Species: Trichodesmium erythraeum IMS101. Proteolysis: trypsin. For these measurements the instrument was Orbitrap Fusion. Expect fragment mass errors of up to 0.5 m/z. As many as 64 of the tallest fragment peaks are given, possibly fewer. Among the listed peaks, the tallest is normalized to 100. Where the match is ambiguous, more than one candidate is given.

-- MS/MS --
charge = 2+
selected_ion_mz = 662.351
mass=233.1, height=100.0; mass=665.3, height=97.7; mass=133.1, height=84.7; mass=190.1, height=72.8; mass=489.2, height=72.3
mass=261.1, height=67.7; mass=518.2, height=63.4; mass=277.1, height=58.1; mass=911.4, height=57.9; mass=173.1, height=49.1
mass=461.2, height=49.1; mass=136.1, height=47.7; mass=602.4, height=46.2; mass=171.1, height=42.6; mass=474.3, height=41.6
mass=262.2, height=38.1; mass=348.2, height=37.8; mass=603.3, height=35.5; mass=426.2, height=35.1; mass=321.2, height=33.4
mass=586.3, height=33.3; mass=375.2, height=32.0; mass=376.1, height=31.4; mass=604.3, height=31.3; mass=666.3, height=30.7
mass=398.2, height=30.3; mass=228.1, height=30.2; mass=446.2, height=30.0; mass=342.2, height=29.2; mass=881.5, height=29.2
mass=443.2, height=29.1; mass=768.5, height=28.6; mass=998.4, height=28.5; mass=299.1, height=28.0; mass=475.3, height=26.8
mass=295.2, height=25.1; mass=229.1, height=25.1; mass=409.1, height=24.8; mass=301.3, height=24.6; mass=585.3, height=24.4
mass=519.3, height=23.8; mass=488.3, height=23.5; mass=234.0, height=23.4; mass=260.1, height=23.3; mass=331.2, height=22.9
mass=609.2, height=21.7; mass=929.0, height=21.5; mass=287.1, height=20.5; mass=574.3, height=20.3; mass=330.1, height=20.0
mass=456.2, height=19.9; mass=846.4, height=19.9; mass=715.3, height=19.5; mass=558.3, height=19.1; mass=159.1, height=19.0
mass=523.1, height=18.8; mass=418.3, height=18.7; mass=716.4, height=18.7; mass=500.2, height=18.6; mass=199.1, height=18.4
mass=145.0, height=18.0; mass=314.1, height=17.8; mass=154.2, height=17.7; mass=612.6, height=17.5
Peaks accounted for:
y1: 133.1
y2: 190.1
a2: 233.1
y3-NH3: 260.1
b2: 261.1
y3: 277.1
y4-H2O: 330.1
y4-NH3: 331.2
y4: 348.2
y5-H2O: 443.2
y5: 461.2
b4: 489.2
a5: 574.3
b5: 602.4
b7-NH3: 846.4
Call: FILDIFNLASGN, 99%
Chemical formula: C62H94N14O18
Calculated monoisotopic mass: 1322.6871 Da
Intensity explained: 33%
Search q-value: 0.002
Source protein: Uncharacterized protein (Tery_4957, Q10V53)
Location: 355-366
Organism: Trichodesmium erythraeum
Residues the ladder does not order: F1-I2, L3-D4, F6-N7